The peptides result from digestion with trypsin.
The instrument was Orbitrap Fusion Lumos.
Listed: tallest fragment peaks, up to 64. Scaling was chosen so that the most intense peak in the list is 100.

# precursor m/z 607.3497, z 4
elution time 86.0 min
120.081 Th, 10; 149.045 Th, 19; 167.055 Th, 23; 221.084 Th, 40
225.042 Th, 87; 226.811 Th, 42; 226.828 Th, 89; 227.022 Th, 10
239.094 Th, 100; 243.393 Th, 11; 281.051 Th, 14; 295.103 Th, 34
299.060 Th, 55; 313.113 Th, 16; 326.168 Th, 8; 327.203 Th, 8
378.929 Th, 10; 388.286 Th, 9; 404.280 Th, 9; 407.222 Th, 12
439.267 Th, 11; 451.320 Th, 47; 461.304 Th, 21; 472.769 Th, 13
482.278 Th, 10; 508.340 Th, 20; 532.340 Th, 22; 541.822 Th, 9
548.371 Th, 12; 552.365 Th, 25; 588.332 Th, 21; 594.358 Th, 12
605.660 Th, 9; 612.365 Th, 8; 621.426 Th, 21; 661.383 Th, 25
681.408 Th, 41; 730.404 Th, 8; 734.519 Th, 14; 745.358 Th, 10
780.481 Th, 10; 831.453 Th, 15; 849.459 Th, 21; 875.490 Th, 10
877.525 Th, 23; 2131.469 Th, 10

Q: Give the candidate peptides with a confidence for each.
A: [TMTpro]-GVAESTINVIFNPVETK[TMTpro]
P(correct): 99%
Close rivals: none in contention

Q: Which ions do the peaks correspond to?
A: {"120.081": "imm F", "326.168": "int PVE", "327.203": "int INV", "439.267": "y5^2", "451.320": "y1", "461.304": "b2", "532.340": "b3", "552.365": "y2", "661.383": "b4", "681.408": "y3", "730.404": "b5-H2O", "780.481": "y4", "831.453": "b6-H2O", "849.459": "b6", "877.525": "y5"}